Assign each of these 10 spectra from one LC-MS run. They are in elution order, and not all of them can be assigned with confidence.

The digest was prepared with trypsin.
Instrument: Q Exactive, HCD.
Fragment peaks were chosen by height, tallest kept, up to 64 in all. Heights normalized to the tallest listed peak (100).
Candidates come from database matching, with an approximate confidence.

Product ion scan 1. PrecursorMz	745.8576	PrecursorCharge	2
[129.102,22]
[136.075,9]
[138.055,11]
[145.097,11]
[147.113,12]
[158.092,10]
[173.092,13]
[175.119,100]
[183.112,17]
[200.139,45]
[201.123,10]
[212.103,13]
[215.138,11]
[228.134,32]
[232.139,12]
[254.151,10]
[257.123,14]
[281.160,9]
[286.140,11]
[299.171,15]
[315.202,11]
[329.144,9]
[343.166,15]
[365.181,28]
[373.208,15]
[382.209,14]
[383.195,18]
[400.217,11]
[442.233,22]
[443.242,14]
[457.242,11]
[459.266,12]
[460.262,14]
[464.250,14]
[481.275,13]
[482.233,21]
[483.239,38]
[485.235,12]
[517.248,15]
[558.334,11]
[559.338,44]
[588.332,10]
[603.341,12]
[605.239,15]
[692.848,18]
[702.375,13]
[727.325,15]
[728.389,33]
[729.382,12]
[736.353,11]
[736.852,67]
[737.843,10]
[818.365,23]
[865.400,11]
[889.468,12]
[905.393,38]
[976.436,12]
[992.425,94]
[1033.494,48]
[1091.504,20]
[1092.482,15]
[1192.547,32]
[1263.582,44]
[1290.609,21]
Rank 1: not identified

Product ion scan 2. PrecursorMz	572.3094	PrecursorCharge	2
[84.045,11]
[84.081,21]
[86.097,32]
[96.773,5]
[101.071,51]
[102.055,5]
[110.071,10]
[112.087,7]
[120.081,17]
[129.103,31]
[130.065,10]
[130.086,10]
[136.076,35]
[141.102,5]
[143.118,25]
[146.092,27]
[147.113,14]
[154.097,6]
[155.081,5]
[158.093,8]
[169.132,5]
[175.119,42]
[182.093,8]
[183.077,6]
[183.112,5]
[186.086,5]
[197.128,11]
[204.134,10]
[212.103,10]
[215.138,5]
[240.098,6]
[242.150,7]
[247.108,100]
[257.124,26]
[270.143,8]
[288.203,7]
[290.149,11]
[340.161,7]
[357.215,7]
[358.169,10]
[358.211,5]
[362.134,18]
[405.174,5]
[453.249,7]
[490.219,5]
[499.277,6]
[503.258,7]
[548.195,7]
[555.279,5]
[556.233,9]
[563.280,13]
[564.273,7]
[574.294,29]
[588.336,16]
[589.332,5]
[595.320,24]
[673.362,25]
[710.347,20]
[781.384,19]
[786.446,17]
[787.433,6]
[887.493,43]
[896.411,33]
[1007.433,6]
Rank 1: (+57.02)-AQTLVAQAER
Confidence: 0.70
Peak identities: 84.045 (imm(E-H2O)), 86.097 (imm(L/I)), 101.071 (a1), 102.055 (imm(E)), 112.087 (imm(R-NH3)), 158.093 (y1-NH3), 175.119 (y1), 240.098 (b2-NH3), 257.124 (b2), 340.161 (b3-H2O), 358.169 (b3), 453.249 (b4-H2O), 499.277 (y9-H2O++), 503.258 (y4), 574.294 (y5), 673.362 (y6), 786.446 (y7), 887.493 (y8)

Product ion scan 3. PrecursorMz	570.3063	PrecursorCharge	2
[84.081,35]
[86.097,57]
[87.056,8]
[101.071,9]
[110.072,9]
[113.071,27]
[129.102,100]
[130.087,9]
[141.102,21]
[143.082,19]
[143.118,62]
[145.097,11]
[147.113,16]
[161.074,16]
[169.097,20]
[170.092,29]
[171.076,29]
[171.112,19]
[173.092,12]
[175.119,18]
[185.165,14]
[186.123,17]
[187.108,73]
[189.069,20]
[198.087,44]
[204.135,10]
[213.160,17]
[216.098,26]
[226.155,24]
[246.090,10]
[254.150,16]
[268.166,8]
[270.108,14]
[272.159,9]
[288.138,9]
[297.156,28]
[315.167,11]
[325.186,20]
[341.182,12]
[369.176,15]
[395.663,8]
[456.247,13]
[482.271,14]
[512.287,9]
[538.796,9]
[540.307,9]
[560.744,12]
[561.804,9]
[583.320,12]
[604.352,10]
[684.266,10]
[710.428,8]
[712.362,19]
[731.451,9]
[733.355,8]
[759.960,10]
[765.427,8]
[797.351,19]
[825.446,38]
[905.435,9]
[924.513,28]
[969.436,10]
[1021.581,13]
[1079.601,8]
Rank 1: (+57.02)-GTVIEAHLDK
Confidence: 0.60
Peak identities: 84.081 (imm(K-NH3)), 86.097 (imm(L/I)), 87.056 (a1), 110.072 (imm(H)), 129.102 (y1-H2O), 130.087 (y1-NH3), 147.113 (y1), 198.087 (b2-H2O), 216.098 (b2), 297.156 (b3-H2O), 315.167 (b3), 512.287 (y4), 583.320 (y5), 712.362 (y6), 825.446 (y7), 924.513 (y8)

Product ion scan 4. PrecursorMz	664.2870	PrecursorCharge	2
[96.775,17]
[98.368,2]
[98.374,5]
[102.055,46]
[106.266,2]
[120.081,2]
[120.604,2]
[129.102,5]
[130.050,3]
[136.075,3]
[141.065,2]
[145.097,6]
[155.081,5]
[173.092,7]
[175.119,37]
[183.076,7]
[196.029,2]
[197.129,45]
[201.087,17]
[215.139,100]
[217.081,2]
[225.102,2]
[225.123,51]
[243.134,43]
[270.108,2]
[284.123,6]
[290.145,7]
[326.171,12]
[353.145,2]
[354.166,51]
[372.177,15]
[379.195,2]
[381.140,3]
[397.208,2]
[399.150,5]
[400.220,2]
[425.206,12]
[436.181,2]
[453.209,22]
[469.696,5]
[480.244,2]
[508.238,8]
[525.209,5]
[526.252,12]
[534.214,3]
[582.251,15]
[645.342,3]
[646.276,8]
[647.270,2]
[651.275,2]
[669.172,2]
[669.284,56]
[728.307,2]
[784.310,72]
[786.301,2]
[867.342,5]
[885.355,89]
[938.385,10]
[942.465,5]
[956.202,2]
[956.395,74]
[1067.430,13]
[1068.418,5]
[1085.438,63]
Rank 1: no reliable match

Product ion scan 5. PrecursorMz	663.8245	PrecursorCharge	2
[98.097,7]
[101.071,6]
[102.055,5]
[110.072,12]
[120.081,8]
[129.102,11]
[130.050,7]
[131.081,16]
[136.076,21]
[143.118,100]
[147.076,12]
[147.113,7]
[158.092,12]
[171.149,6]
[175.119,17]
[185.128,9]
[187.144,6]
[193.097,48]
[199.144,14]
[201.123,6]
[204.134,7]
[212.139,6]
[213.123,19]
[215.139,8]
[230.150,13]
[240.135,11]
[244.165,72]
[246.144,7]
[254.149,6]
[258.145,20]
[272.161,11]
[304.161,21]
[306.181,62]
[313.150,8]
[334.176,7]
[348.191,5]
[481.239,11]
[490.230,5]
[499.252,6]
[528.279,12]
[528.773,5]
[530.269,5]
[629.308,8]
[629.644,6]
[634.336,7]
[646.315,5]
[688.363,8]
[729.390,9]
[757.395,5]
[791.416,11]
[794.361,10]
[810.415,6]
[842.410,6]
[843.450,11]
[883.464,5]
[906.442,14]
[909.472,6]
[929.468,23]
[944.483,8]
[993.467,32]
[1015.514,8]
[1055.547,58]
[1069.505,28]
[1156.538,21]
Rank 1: (+57.02)-YLGTM(+15.99)AVVDER
Confidence: 0.40
Peak identities: 102.055 (imm(E)), 136.076 (imm(Y)), 158.092 (y1-NH3), 175.119 (y1), 193.097 (a1), 254.149 (LGT-H2O internal), 272.161 (LGT internal), 304.161 (y2), 306.181 (a2), 334.176 (b2), 646.315 (b6-CH4SO), 688.363 (y6), 929.468 (y9-CH4SO), 993.467 (y9)

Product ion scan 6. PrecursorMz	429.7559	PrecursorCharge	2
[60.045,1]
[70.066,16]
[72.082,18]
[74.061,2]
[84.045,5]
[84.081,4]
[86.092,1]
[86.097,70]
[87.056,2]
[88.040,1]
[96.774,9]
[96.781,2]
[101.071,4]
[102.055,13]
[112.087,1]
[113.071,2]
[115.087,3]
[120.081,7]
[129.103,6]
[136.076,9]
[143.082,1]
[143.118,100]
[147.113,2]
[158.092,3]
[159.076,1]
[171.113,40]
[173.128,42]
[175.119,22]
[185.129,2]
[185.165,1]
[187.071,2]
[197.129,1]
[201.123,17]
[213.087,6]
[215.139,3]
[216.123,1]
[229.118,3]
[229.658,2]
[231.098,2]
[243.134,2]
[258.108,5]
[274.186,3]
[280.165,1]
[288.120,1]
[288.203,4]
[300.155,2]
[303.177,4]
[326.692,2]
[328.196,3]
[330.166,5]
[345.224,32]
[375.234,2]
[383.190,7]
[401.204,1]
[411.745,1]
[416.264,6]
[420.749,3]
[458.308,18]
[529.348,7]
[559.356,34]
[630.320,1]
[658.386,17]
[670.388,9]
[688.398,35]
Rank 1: (+57.02)-LETAVLR
Confidence: 0.90
Mods: carbamidomethylation on the N-terminus | Mass error: +0.2 ppm
Peak identities: 72.082 (imm(V)), 74.061 (imm(T)), 84.045 (imm(E-H2O)), 86.097 (imm(L/I)), 102.055 (imm(E)), 112.087 (imm(R-NH3)), 143.118 (a1), 158.092 (y1-NH3), 171.113 (b1), 175.119 (y1), 213.087 (ET-H2O internal), 229.658 (y4++), 231.098 (ET internal), 288.203 (y2), 300.155 (b2), 383.190 (b3-H2O), 401.204 (b3), 420.749 (precursor-H2O++), 458.308 (y4), 559.356 (y5), 670.388 (y6-H2O), 688.398 (y6)

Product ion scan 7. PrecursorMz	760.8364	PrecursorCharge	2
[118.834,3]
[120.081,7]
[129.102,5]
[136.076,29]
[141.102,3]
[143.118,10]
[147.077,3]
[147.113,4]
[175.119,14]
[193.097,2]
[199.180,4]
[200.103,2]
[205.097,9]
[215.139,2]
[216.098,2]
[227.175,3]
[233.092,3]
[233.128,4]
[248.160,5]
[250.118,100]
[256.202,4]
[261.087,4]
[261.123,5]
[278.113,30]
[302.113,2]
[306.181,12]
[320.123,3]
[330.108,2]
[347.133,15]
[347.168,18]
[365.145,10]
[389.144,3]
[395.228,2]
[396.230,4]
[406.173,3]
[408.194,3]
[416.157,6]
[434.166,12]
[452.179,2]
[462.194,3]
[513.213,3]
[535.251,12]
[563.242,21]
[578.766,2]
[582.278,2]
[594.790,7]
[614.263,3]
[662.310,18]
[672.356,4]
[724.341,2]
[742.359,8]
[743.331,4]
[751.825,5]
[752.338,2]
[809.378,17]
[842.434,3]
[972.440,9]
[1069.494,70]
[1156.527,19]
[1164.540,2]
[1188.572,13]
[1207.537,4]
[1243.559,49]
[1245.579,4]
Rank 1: (+57.02)-GYSSPYFVTDGDR
Confidence: 0.55
Peak identities: 120.081 (imm(F)), 136.076 (imm(Y)), 175.119 (y1), 233.128 (PY-CO internal), 250.118 (a2), 261.123 (PY internal), 278.113 (b2), 347.133 (b3-H2O), 347.168 (y3), 365.145 (b3), 408.194 (PYF internal), 434.166 (b4-H2O), 452.179 (b4), 462.194 (y4), 535.251 (y9++), 563.242 (y5), 578.766 (y10++), 662.310 (y6), 751.825 (precursor-H2O++), 809.378 (y7), 972.440 (y8), 1069.494 (y9), 1156.527 (y10), 1243.559 (y11)

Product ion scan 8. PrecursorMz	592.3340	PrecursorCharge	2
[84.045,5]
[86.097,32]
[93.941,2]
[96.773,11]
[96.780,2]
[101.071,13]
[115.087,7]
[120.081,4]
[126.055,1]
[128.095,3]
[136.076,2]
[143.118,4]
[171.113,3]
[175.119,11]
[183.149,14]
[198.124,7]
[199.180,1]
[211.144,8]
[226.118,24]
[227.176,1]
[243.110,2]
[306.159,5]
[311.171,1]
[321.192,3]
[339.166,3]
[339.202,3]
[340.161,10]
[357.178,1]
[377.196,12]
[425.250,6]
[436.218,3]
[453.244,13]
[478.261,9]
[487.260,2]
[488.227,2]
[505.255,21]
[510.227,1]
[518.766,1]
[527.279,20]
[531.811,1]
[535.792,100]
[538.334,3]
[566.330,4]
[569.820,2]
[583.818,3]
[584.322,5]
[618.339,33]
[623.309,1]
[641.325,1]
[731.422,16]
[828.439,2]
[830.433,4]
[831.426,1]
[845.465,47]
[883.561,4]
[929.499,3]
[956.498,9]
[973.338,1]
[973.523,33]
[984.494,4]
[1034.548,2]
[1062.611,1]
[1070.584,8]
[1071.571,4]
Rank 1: no confident match

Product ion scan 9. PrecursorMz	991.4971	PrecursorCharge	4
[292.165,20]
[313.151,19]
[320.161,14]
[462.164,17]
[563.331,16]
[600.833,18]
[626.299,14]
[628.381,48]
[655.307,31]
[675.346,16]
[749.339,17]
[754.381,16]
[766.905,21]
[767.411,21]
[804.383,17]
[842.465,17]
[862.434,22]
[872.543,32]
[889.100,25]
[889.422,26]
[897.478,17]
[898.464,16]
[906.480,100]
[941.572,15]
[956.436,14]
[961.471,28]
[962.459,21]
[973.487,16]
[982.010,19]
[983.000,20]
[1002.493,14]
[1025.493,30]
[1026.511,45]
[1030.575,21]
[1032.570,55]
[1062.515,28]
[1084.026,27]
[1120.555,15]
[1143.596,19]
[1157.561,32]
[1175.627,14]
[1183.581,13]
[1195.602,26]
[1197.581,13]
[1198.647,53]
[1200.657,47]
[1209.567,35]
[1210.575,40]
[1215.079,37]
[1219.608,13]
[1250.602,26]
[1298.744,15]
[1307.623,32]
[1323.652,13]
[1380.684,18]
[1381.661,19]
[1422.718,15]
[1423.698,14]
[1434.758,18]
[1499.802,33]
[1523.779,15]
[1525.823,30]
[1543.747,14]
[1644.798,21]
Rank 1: AIQLHPLVC(+57.02)PAFNADFDGDQM(+15.99)AVHVPLAIEAQTEAR with an M+2 precursor
Confidence: 0.55
Next best: AIQLHPLVC(+57.02)PAFNADFDGDQM(+15.99)AVHVPLALEAQTEAR with an M+2 precursor (prob. 0.30)
The I/L forms fit the peaks equally well.
Peak identities for the leading candidate: 462.164 (DQM(+15.99)A internal), 563.331 (b5), 600.833 (b11++), 675.346 (y6), 766.905 (b14++), 767.411 (y14++), 804.383 (y7), 872.543 (b8), 1026.511 (y19++), 1032.570 (b9), 1084.026 (y20++), 1157.561 (y21++), 1198.647 (y11), 1200.657 (b11), 1215.079 (y22++), 1250.602 (y23++), 1307.623 (y24++), 1434.758 (y13)

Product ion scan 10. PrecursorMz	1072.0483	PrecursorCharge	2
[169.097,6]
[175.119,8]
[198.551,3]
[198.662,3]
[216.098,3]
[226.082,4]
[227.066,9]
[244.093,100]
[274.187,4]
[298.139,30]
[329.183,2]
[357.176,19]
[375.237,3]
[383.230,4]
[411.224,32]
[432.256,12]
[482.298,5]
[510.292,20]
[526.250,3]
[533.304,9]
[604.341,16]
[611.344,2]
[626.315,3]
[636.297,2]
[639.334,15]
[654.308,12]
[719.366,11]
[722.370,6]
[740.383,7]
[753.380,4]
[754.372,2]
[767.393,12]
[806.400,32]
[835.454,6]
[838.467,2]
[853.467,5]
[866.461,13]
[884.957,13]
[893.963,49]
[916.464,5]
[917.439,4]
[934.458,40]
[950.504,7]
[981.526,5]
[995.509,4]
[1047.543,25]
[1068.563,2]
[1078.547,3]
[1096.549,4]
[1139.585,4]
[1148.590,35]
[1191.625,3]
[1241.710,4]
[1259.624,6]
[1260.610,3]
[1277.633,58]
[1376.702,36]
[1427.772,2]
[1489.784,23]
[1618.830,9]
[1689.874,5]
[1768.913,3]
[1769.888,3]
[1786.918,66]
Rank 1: unassigned